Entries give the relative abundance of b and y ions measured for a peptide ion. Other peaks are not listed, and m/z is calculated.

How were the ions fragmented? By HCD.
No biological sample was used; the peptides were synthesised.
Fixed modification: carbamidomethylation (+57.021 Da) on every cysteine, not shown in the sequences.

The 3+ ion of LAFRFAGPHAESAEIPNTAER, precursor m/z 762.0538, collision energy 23
- 175.119(72) y1
- 344.175(41) y6++
- 499.272(333) b9++
- 534.791(249) b10++
- 599.312(497) b11++
- 642.828(301) b12++
- 678.346(357) b13++
- 687.342(895) y6
- 712.842(33) y13++
- 742.868(999) b14++
- 761.368(75) y14++
- 763.425(89) b7
- 789.879(111) y15++
- 799.410(994) b15++
- 800.426(323) y7
- 898.932(69) y17++
- 929.469(212) y8
- 991.000(35) b19++
- 997.537(93) b9
- 1000.506(150) y9
- 1087.538(240) y10
- 1216.580(137) y11
- 1287.618(104) y12

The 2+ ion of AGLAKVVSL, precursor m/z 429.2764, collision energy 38
- 129.066(218) b2
- 132.102(999) y1
- 219.134(722) y2
- 242.150(539) b3
- 313.187(241) b4
- 441.282(80) b5
- 540.350(444) b6
- 545.366(136) y5
- 616.403(131) y6
- 639.419(103) b7

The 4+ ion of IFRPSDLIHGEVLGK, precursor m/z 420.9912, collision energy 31
- 147.113(367) y1
- 159.113(27) y3++
- 204.134(575) y2
- 317.218(192) y3
- 358.690(34) b6++
- 370.208(937) y7++
- 416.287(131) y4
- 426.751(77) y8++
- 474.268(90) y13+++
- 483.293(96) y9++
- 512.284(293) b14+++
- 523.291(999) y14+++
- 540.303(31) b9++
- 540.806(44) y10++
- 545.329(66) y5
- 568.814(49) b10++
- 584.322(29) y11++
- 602.351(637) y6
- 632.848(103) y12++
- 633.336(163) b11++
- 682.870(94) b12++
- 716.373(838) b6
- 739.410(478) y7
- 739.412(478) b13++
- 829.457(900) b7
- 852.494(48) y8
- 942.541(51) b8

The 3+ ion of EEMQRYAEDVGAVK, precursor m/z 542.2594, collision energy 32
- 147.113(797) y1
- 246.181(444) y2
- 259.092(102) b2
- 374.240(786) y4
- 473.308(484) y5
- 554.293(661) y10++
- 588.335(502) y6
- 618.323(452) y11++
- 683.843(999) y12++
- 717.378(546) y7
- 788.415(323) y8

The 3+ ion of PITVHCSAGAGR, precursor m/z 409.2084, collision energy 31
- 175.119(160) y1
- 211.144(129) b2
- 303.178(50) y3
- 312.192(82) b3
- 339.653(43) y7++
- 354.679(76) b6++
- 360.199(214) y4
- 408.182(999) y8++
- 431.236(266) y5
- 457.717(110) y9++
- 508.241(346) y10++
- 518.268(477) y6
- 548.319(40) b5
- 564.783(230) y11++
- 678.299(621) y7
- 815.358(262) y8

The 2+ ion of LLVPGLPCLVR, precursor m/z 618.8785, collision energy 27
- 175.119(11) y1
- 227.175(566) b2
- 322.681(17) y5++
- 326.244(106) b3
- 379.223(14) y6++
- 456.260(999) y8++
- 505.794(225) y9++
- 547.302(4) y4
- 593.402(15) b6
- 644.355(221) y5
- 757.439(19) y6
- 814.460(65) y7
- 911.513(892) y8
- 1010.582(60) y9
- 1123.666(3) y10

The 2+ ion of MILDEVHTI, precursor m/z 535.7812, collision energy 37
- 132.102(45) y1
- 233.150(125) y2
- 245.132(590) b2
- 358.216(23) b3
- 370.208(999) y3
- 469.277(124) y4
- 598.320(115) y5
- 713.346(336) y6
- 826.430(414) y7
- 939.515(55) y8

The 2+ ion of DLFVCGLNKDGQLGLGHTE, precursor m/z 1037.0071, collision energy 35
- 148.060(56) y1
- 229.118(999) b2
- 249.108(84) y2
- 376.187(926) b3
- 386.167(321) y3
- 443.188(297) y4
- 475.255(176) b4
- 556.273(125) y5
- 613.294(280) y6
- 692.307(74) b6
- 726.378(167) y7
- 799.883(85) y15++
- 805.391(59) b7
- 849.417(68) y16++
- 854.437(29) y8
- 911.458(233) y9
- 922.952(35) y17++
- 1026.485(125) y10
- 1154.580(93) y11
- 1162.556(93) b10
- 1219.578(33) b11
- 1268.623(108) y12
- 1438.729(56) y14

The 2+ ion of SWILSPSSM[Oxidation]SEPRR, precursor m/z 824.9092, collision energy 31
- 175.119(249) y1
- 274.119(999) b2
- 387.203(544) b3
- 428.273(466) y3
- 500.287(122) b4
- 531.753(103) y9++
- 557.315(25) y4
- 575.269(115) y10++
- 587.319(86) b5
- 631.812(114) y11++
- 644.347(25) y5
- 688.354(107) y12++
- 771.404(79) b7
- 781.393(36) y13++
- 791.383(19) y6
- 878.415(20) y7
- 1062.500(198) y9
- 1149.532(109) y10
- 1221.546(39) b11
- 1262.616(77) y11
- 1474.699(37) b13

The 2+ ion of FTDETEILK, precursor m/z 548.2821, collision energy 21
- 147.113(90) y1
- 249.123(752) b2
- 260.197(68) y2
- 364.150(58) b3
- 373.281(33) y3
- 424.224(18) y7++
- 474.748(84) y8++
- 493.193(48) b4
- 502.324(37) y4
- 594.241(13) b5
- 603.371(122) y5
- 723.283(12) b6
- 732.414(112) y6
- 836.367(24) b7
- 847.441(999) y7
- 948.488(265) y8